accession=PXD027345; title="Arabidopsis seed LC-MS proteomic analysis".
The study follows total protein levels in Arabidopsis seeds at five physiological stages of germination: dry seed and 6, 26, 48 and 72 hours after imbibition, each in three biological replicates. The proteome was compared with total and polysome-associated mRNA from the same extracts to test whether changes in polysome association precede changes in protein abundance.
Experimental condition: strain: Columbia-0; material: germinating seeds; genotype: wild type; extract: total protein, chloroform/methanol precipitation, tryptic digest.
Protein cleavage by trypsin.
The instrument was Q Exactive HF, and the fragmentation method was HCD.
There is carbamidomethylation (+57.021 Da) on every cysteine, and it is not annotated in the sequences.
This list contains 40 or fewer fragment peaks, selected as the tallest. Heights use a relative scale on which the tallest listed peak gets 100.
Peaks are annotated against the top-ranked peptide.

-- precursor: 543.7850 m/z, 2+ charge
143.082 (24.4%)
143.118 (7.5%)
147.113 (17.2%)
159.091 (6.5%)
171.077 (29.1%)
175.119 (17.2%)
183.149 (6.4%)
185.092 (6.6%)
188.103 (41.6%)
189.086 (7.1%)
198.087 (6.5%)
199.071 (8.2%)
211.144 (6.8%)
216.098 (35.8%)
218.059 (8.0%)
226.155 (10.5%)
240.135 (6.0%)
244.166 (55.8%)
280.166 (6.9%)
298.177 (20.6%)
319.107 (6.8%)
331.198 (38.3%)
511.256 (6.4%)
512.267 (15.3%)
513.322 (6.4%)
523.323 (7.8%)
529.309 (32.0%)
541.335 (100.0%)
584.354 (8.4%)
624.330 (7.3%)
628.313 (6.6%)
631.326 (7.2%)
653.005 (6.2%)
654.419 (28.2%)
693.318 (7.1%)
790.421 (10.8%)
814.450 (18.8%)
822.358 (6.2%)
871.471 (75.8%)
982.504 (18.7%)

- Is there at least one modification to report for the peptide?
  No modifications to list.

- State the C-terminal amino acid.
  Residue: lysine (K).

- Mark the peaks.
  147.113 y1
183.149 int LP-CO
185.092 int SP
188.103 a2
198.087 b2-H2O
199.071 b2-NH3
211.144 int LP
216.098 b2
218.059 int GC
226.155 y2-H2O
244.166 y2
280.166 int PLS-H2O
298.177 int PLS
319.107 int TGC
331.198 y3
523.323 y5-H2O
541.335 y5
654.419 y6
814.450 y7
871.471 y8

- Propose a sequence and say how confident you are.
  1. NTGCLPLSPK	99%

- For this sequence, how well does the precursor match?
  Error +1.4 ppm vs. calculated m/z 543.7842.

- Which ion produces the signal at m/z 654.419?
  You are looking at y6 at m/z 654.419, which corresponds to the last 6 residues (LPLSPK), charge 1+.